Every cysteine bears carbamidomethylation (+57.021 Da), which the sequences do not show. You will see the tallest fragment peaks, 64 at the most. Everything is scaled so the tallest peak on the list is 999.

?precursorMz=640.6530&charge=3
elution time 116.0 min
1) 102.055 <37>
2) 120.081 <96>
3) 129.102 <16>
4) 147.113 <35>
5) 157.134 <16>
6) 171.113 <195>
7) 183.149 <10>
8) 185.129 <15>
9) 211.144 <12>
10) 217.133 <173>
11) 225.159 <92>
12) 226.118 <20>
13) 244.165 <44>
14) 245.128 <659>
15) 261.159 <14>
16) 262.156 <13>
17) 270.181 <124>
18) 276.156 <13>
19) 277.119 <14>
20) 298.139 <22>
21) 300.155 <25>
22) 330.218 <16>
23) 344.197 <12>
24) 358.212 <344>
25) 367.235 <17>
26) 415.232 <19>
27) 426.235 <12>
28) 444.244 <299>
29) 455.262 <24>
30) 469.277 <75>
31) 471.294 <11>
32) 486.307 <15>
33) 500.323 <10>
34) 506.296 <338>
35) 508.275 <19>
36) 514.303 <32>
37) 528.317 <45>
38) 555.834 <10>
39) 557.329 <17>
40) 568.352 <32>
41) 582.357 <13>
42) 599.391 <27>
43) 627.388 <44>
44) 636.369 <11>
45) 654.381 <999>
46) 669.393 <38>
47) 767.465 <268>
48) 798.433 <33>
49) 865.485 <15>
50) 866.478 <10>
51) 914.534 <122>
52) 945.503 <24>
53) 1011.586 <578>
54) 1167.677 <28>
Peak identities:
147.11 y1 +K
244.17 y2 +P
469.28 y4 +PQ
582.36 y5 +L
669.39 y6 +S
798.43 y7 +E
945.50 y8 +F
185.13 b2 +LA
300.16 b3 +D
129.10 y1-18
157.13 a2
102.06 imm E
120.08 imm F
Plausible peptides:
* LADLFDNGEFESLPQPK	probable, 90%
Molecular formula: C87H130N20O29
Monoisotopic mass: 1918.9313 Da
Intensity explained: 9%
Measured neutral mass: 1918.937 Da
Order taken from the database: L1-A2, L4-E9, P14-Q15
Probable co-eluting peptide: IGVPFIPIPAEK (2+, m/z 640.88): b2 171.11, b3 270.18, y2 276.16, b4 367.24, y4 444.24, b5 514.30, y5 557.33, b6 627.39, y6 654.38, y7 767.47, y8 914.53, y9 1011.59, y11 1167.68

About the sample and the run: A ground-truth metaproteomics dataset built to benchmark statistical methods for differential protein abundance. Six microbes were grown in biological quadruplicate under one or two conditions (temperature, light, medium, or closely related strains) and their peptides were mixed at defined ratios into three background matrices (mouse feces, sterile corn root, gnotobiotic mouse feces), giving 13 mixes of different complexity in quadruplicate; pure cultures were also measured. Peptides were generated by digestion with trypsin. Spectra from Orbitrap Exploris 480, fragmentation method HCD.